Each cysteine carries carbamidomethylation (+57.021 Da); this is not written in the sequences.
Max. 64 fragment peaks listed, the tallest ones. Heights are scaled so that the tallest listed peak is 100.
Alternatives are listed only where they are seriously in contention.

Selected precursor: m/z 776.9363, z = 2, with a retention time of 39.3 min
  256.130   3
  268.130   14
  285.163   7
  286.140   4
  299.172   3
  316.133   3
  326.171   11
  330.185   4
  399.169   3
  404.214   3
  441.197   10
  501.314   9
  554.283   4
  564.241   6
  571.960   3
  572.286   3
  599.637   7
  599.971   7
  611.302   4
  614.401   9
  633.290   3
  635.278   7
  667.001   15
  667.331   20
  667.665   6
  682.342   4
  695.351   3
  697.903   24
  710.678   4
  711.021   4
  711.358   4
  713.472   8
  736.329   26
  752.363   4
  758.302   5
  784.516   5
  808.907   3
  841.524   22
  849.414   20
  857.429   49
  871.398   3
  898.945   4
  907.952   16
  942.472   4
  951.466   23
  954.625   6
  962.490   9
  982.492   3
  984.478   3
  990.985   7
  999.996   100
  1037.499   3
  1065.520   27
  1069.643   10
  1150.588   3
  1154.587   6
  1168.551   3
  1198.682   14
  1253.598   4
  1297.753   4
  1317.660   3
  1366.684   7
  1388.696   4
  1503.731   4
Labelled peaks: 501.314 y5, 614.401 y6 +L, 713.472 y7 +V, 784.516 y8 +A, 841.524 y9 +G, 954.625 y10 +L, 1069.643 y11 +D, 1198.682 y12 +E, 1297.753 y13 +V, 697.903 y14^2+ +P, 256.130 b3 +SAP
Peptide call: SAPVEDLGAVLGGLVR [0.99]
Mods: none
Molecular formula: C68H117N19O22
Monoisotopic mass: 1551.8621 Da
Precursor error: -2.6 ppm
Share of listed intensity explained: 18%
Bond coverage: 10 of 15
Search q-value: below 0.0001
Protein's organism: Myxococcus xanthus

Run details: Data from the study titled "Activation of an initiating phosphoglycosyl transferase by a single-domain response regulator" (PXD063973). organism=Myxococcus xanthus DK 1622. Sample conditions: strain: DK1622 background; material: cells. The peptides result from digestion with trypsin. Tandem mass spectra were obtained on Orbitrap Exploris 480 by means of HCD fragmentation.